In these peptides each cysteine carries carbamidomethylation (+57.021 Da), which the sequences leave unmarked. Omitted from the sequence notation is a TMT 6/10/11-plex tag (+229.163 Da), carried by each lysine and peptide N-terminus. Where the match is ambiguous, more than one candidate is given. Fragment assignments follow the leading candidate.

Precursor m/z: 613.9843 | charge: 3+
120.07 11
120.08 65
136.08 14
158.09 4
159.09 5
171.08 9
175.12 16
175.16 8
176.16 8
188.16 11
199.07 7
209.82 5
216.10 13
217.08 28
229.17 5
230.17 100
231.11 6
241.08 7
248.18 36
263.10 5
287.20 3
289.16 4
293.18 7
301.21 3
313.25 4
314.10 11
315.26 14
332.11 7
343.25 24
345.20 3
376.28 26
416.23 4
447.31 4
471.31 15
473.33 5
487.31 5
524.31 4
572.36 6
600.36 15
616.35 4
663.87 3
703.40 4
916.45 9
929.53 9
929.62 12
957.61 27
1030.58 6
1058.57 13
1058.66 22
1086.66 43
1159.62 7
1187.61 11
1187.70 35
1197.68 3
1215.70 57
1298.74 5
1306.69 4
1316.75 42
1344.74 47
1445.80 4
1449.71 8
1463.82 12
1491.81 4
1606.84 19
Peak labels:
ion	m/z
y1	120.07
immonium F	120.08
y2-H2O	216.10
y2-NH3	217.08
cleaved tag	230.17
int. FD	263.10
a1	315.26
y3-NH3	332.11
b1	343.25
b2	471.31
int. EK	487.31
a3	572.36
b3	600.36
int. EKE	616.35
b7-H2O²⁺	663.87
a4	929.62
b4	957.61
a5	1058.66
b5	1086.66
a6	1187.70
b6-H2O	1197.68
b6	1215.70
a7	1316.75
b7	1344.74
a8	1463.82
b8	1491.81
b9	1606.84
Interpretation: IQEKEEEFDNT 0.99
Mass error: +0.4 ppm | Explained intensity: 68% | Precursor neutral mass: 1838.931 Da | Termini: one end was not made by the enzyme | Residues the ladder does not order: none

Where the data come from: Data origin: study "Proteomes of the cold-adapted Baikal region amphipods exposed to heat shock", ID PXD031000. The sample: organism: Eulimnogammarus verrucosus; material: whole body; mixed conditions: heat shock (24.6 °C, 24 h), control 6 °C before and after exposition, pooled reference. Peptides were generated by digestion with trypsin. Acquisition instrument: Q Exactive. The software merged each recognised isotope cluster into one peak at charge 1.